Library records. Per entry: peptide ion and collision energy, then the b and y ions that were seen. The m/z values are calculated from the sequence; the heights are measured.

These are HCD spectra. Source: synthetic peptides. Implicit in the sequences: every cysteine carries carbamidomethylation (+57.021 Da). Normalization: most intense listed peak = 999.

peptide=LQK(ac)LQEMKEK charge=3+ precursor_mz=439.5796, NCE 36
m_z = 147.11 ab = 420 annotation = y(1); m_z = 242.15 ab = 410 annotation = b(2); m_z = 276.16 ab = 390 annotation = y(2)
m_z = 404.25 ab = 500 annotation = y(3); m_z = 412.26 ab = 999 annotation = b(3); m_z = 525.34 ab = 100 annotation = b(4)
m_z = 535.29 ab = 470 annotation = y(4); m_z = 538.29 ab = 120 annotation = y(8) 2+; m_z = 664.33 ab = 480 annotation = y(5)
m_z = 792.39 ab = 290 annotation = y(6); m_z = 905.48 ab = 370 annotation = y(7)

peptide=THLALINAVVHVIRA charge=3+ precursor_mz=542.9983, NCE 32
m_z = 239.11 ab = 999 annotation = b(2); m_z = 246.16 ab = 60 annotation = y(2); m_z = 347.72 ab = 120 annotation = y(6) 2+
m_z = 352.20 ab = 380 annotation = b(3); m_z = 359.24 ab = 150 annotation = y(3); m_z = 382.23 ab = 160 annotation = b(7) 2+
m_z = 397.26 ab = 60 annotation = y(7) 2+; m_z = 417.75 ab = 140 annotation = b(8) 2+; m_z = 423.24 ab = 140 annotation = b(4)
m_z = 432.77 ab = 50 annotation = y(8) 2+; m_z = 458.31 ab = 320 annotation = y(4); m_z = 489.80 ab = 200 annotation = y(9) 2+
m_z = 536.32 ab = 210 annotation = b(5); m_z = 546.34 ab = 210 annotation = y(10) 2+; m_z = 595.37 ab = 769 annotation = y(5)
m_z = 602.88 ab = 170 annotation = y(11) 2+; m_z = 638.40 ab = 320 annotation = y(12) 2+; m_z = 649.40 ab = 140 annotation = b(6)
m_z = 694.44 ab = 729 annotation = y(6); m_z = 694.94 ab = 400 annotation = y(13) 2+; m_z = 763.45 ab = 160 annotation = b(7)
m_z = 793.50 ab = 300 annotation = y(7); m_z = 834.48 ab = 290 annotation = b(8); m_z = 864.54 ab = 210 annotation = y(8)
m_z = 933.55 ab = 80 annotation = b(9); m_z = 978.58 ab = 430 annotation = y(9); m_z = 1091.67 ab = 100 annotation = y(10)
m_z = 1204.75 ab = 40 annotation = y(11)

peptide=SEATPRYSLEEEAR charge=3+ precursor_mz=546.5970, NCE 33
m_z = 175.12 ab = 50 annotation = y(1); m_z = 217.08 ab = 290 annotation = b(2); m_z = 246.16 ab = 140 annotation = y(2)
m_z = 288.12 ab = 50 annotation = b(3); m_z = 375.20 ab = 40 annotation = y(3); m_z = 389.17 ab = 10 annotation = b(4)
m_z = 504.24 ab = 80 annotation = y(4); m_z = 576.79 ab = 10 annotation = y(9) 2+; m_z = 625.31 ab = 370 annotation = y(10) 2+
m_z = 633.28 ab = 60 annotation = y(5); m_z = 675.84 ab = 200 annotation = y(11) 2+; m_z = 711.35 ab = 999 annotation = y(12) 2+
m_z = 746.37 ab = 20 annotation = y(6); m_z = 775.88 ab = 70 annotation = y(13) 2+; m_z = 833.40 ab = 20 annotation = y(7)
m_z = 996.46 ab = 30 annotation = y(8)